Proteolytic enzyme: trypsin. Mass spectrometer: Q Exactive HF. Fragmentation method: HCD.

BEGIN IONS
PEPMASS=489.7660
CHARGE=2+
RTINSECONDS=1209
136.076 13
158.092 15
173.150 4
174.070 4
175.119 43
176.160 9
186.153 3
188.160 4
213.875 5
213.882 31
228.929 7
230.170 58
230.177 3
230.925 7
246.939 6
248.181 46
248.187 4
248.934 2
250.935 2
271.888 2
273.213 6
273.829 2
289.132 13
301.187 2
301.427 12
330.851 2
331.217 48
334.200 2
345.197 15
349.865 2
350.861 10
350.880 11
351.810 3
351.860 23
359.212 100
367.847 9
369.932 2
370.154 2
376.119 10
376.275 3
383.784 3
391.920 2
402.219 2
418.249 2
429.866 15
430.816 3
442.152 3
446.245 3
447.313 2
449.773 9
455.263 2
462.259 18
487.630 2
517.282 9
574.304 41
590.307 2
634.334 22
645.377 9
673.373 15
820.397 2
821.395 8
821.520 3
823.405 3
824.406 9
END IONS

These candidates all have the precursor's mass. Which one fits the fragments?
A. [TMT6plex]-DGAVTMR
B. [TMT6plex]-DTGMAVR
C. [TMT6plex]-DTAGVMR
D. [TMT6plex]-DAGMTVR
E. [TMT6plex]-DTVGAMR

Choice C ([TMT6plex]-DTAGVMR). Matching b and y ions: 5 for A, 4 for B, 7 for C, 3 for D and 5 for E.

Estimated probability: 95%
Ion assignments: 158.092 = y1-NH3, 175.119 = y1, 230.170 = intact tag, 289.132 = y2-NH3, 345.197 = b1, 418.249 = a2, 446.245 = b2, 517.282 = b3, 574.304 = b4, 634.334 = y6, 645.377 = a5, 673.373 = b5